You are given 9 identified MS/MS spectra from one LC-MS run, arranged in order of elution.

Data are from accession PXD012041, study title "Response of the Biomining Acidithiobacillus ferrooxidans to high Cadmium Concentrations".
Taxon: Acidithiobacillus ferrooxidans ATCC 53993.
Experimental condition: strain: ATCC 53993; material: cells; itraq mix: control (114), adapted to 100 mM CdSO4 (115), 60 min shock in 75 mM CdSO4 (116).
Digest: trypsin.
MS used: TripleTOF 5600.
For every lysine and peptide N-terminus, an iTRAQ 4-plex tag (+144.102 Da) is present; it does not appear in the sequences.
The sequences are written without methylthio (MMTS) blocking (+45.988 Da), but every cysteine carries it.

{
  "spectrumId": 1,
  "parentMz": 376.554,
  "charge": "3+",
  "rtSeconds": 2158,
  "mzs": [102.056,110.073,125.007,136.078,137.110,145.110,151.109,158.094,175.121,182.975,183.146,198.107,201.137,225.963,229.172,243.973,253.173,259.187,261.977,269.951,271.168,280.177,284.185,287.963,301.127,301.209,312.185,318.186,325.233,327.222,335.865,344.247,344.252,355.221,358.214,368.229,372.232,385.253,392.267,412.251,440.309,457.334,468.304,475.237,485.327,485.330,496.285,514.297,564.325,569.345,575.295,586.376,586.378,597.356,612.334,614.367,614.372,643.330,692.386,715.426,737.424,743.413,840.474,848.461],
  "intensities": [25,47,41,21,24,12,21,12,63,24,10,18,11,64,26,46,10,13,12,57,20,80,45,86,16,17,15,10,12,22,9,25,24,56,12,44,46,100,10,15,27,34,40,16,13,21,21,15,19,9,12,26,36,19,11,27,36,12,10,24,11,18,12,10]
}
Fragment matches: 145.110 is intact tag, 151.109 is b1++, 158.094 is y1-NH3, 175.121 is y1, 301.209 is b1, 344.252 is a2, 355.221 is b2-NH3, 368.229 is y3-NH3, 385.253 is y3, 457.334 is a3, 468.304 is b3-NH3, 485.330 is b3, 496.285 is y4-H2O, 514.297 is y4, 586.376 is a4, 614.372 is b4, 643.330 is y5, 743.413 is b5, 840.474 is b6
ID: RAIEEPLR [99%]

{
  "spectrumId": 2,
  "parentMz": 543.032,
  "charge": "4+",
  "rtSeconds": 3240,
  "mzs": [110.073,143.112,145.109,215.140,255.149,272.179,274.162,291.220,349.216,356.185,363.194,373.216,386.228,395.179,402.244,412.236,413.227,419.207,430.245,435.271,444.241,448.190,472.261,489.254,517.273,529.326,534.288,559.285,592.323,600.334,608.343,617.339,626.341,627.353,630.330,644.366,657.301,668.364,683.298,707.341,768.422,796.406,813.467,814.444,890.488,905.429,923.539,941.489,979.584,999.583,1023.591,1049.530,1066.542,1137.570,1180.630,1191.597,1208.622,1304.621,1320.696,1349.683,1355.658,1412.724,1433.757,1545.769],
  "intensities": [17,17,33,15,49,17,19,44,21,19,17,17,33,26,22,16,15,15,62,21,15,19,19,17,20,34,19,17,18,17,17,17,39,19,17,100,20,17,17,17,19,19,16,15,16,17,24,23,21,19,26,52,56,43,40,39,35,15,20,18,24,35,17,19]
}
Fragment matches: 110.073 is immonium H, 145.109 is intact tag, 255.149 is y2-NH3, 356.185 is b7+++, 373.216 is y3, 412.236 is y4-H2O, 430.245 is y4, 472.261 is y9-H2O++, 529.326 is b3, 627.353 is y6-NH3, 644.366 is y6, 814.444 is b5, 1049.530 is b7-NH3, 1066.542 is b7, 1137.570 is b8, 1191.597 is b9-NH3, 1208.622 is b9, 1355.658 is b10
ID: IRDREHDAAM(+15.99)GITLGTPR [90%]

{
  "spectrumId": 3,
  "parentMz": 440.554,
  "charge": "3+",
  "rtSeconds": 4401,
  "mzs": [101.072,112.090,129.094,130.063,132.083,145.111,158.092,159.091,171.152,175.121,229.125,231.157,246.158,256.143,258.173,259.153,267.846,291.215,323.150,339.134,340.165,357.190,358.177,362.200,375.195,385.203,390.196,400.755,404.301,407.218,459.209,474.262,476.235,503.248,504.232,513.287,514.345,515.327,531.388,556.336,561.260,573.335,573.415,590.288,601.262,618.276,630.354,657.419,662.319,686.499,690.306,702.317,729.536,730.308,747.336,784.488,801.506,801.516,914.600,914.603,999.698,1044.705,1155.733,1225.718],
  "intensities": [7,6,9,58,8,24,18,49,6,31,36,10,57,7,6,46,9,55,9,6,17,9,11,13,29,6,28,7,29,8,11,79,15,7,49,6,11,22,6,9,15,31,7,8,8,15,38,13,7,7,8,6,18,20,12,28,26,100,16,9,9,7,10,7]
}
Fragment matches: 145.111 is intact tag, 158.092 is y1-NH3, 159.091 is immonium W, 175.121 is y1, 229.125 is y2-NH3, 231.157 is a1, 246.158 is y2, 259.153 is b1, 357.190 is y3-H2O, 358.177 is y3-NH3, 362.200 is a2, 375.195 is y3, 390.196 is b2, 474.262 is y4, 476.235 is a3, 504.232 is b3, 573.335 is y5, 630.354 is y6, 662.319 is a4, 690.306 is b4, 730.308 is b5-NH3, 747.336 is b5
ID: NMNWGVVEAR [99%]

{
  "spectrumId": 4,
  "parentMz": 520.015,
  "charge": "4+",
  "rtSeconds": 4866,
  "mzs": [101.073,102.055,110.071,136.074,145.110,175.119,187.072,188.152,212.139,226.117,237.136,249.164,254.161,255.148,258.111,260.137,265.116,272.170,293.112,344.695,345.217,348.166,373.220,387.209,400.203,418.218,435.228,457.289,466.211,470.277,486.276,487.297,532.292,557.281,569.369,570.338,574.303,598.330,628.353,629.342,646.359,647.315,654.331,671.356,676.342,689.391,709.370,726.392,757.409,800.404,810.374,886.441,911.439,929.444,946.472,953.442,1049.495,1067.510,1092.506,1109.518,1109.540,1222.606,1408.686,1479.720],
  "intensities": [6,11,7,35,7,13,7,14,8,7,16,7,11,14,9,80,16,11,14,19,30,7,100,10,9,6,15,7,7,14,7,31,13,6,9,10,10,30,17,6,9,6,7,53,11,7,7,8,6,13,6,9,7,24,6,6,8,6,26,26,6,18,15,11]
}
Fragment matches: 102.055 is immonium E, 136.074 is immonium Y, 145.110 is intact tag, 175.119 is y1, 187.072 is internal GE, 226.117 is internal PQ, 254.161 is y2-H2O, 255.148 is y2-NH3, 258.111 is internal AGE, 260.137 is b1, 265.116 is internal YE-CO, 272.170 is y2, 293.112 is internal YE, 344.695 is y5++, 373.220 is b2, 435.228 is y3, 470.277 is b3, 570.338 is a4, 574.303 is y4-NH3, 598.330 is b4, 671.356 is y5-NH3, 676.342 is y10++, 709.370 is b6-NH3, 726.392 is b6, 800.404 is y6-NH3, 929.444 is y7-NH3, 946.472 is y7, 1092.506 is y8-NH3, 1109.540 is y8, 1222.606 is y9, 1408.686 is y11, 1479.720 is y12
ID: DLPQAGEIYEEPRYPR [99%]

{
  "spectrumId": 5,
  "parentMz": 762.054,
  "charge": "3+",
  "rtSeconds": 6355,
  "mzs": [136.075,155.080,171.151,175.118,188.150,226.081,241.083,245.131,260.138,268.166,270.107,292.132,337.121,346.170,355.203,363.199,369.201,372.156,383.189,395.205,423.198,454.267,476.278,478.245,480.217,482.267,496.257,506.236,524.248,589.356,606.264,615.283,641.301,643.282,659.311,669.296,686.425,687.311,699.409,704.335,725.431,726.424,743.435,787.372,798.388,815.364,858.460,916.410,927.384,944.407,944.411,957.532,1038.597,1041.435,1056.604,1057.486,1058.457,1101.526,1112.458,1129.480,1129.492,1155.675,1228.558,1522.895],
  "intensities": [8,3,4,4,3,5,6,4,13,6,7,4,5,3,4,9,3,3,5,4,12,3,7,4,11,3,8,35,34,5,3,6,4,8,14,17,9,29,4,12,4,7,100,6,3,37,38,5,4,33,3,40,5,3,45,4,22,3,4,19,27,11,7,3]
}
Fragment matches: 136.075 is immonium Y, 155.080 is internal GP, 175.118 is y1, 260.138 is b1, 268.166 is internal GPL, 270.107 is internal DGP, 292.132 is internal YQ, 346.170 is y3-NH3, 363.199 is y3, 383.189 is internal DGPL, 395.205 is a2, 423.198 is b2, 476.278 is y4, 496.257 is a3, 506.236 is b3-H2O, 524.248 is b3, 589.356 is y5, 659.311 is a4, 669.296 is b4-H2O, 686.425 is y6, 687.311 is b4, 725.431 is y7-H2O, 726.424 is y7-NH3, 743.435 is y7, 787.372 is a5, 815.364 is b5, 858.460 is y8, 916.410 is a6, 927.384 is b6-NH3, 944.411 is b6, 957.532 is y9, 1038.597 is y10-H2O, 1041.435 is b7-NH3, 1056.604 is y10, 1058.457 is b7, 1112.458 is b8-NH3, 1129.492 is b8, 1155.675 is y11, 1228.558 is b9
ID: DYTYQENAVVVDGPLITSR [99%]

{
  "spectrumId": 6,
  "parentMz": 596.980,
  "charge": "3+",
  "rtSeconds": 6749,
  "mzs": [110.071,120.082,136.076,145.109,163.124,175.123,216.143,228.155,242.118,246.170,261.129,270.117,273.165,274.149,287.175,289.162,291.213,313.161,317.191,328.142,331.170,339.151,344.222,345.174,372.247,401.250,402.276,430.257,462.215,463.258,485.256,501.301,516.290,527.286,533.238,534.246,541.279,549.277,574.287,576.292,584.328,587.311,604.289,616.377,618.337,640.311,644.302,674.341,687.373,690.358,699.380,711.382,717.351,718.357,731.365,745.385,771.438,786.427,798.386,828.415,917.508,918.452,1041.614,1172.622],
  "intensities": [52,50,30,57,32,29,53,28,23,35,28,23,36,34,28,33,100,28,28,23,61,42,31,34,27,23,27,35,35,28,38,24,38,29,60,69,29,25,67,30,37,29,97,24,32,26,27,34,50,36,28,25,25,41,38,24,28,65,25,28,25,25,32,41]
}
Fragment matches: 145.109 is intact tag, 216.143 is b1, 317.191 is y3, 345.174 is b2-H2O, 527.286 is y10-H2O++, 534.246 is b4, 541.279 is b5-CH4SO, 584.328 is y11-NH3++, 674.341 is y6, 718.357 is b6, 731.365 is y7
ID: AM(+15.99)GNALLNLGLEDAAR [90%]

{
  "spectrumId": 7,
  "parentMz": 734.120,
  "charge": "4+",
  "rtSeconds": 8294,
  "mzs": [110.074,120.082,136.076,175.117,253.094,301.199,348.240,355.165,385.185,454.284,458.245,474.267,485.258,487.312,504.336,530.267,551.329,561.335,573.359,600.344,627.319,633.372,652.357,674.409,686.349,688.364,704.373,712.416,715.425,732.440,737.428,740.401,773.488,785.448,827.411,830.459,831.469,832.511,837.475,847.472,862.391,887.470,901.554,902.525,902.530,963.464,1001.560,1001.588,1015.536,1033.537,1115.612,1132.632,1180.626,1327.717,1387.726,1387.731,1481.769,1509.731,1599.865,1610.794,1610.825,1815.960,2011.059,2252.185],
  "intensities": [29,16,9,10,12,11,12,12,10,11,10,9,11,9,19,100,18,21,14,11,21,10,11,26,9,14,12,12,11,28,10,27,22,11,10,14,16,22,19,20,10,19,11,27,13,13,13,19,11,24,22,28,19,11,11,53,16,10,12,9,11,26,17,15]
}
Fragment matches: 110.074 is immonium H, 120.082 is immonium F, 175.117 is y1, 253.094 is internal DH, 301.199 is b2, 487.312 is y3-NH3, 504.336 is y3, 530.267 is b5, 627.319 is b6, 633.372 is y4, 704.373 is y10-NH3++, 715.425 is y5-NH3, 732.440 is y5, 740.401 is b7, 830.459 is y6-NH3, 847.472 is y6, 887.470 is b8, 1015.536 is y7-H2O, 1033.537 is y7, 1180.626 is y8, 1327.717 is y9, 1481.769 is y11, 1509.731 is b14, 1610.794 is y12
ID: GVGGDPIFIDHAEGPFFWDVEGKR [99%]

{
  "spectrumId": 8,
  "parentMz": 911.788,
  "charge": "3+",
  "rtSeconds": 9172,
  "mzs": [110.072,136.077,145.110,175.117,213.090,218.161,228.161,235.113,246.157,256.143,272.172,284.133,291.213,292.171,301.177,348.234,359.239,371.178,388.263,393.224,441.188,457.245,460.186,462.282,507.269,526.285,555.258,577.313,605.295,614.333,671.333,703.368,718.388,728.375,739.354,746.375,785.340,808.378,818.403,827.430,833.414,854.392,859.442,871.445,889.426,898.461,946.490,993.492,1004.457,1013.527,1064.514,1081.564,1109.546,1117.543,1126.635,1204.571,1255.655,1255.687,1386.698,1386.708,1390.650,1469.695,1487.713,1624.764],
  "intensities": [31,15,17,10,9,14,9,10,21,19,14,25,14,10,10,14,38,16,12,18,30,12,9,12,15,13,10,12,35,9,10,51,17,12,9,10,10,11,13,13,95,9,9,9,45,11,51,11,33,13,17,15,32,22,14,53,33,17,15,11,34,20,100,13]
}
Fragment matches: 110.072 is immonium H, 136.077 is immonium Y, 145.110 is intact tag, 175.117 is y1, 218.161 is a1, 246.157 is b1, 359.239 is y3, 393.224 is b2, 457.245 is y4-NH3, 462.282 is a3, 605.295 is b4, 703.368 is y7, 718.388 is b5, 818.403 is y8, 833.414 is b6, 889.426 is y9, 946.490 is b7, 1004.457 is y10, 1081.564 is a8, 1109.546 is b8, 1117.543 is y11, 1204.571 is y12, 1390.650 is y13, 1469.695 is y14-H2O, 1487.713 is y14, 1624.764 is y15
ID: TFPDLDLYHPWSIDADSAADLAR [90%]

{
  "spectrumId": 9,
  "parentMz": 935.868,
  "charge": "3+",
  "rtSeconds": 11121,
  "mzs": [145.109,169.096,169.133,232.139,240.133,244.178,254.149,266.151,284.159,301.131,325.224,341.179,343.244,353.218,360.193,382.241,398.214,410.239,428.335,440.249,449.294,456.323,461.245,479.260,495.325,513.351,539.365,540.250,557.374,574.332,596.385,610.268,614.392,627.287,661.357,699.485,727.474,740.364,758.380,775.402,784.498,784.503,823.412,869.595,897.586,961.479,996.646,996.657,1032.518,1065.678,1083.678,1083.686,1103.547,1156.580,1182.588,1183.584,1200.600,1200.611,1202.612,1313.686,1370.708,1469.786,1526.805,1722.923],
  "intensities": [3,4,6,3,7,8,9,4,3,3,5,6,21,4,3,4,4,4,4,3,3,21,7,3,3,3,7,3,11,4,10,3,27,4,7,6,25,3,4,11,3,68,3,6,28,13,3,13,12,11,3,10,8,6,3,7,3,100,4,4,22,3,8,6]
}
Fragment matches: 145.109 is intact tag, 169.096 is internal PA, 232.139 is y2, 240.133 is internal PAA, 244.178 is b1, 254.149 is internal PVG, 284.159 is internal VSP, 341.179 is internal SPVG, 343.244 is b2, 353.218 is internal PVGV, 360.193 is y3, 410.239 is internal PVGVG, 428.335 is a3, 456.323 is b3, 461.245 is y4, 539.365 is b4-H2O, 557.374 is b4, 574.332 is y5, 596.385 is b5-H2O, 614.392 is b5, 627.287 is internal PAAWNS, 661.357 is y6, 699.485 is a6, 727.474 is b6, 758.380 is y7-NH3, 775.402 is y7, 784.503 is b7, 869.595 is a8, 897.586 is b8, 961.479 is y8, 996.657 is b9, 1032.518 is y9, 1065.678 is b10-H2O, 1083.686 is b10, 1103.547 is y10, 1182.588 is y11-H2O, 1183.584 is y11-NH3, 1200.611 is y11, 1313.686 is y12, 1370.708 is y13, 1469.786 is y14, 1526.805 is y15, 1722.923 is y17
ID: VVITGLGIVSPVGVGIPAAWNSITQGR [99%]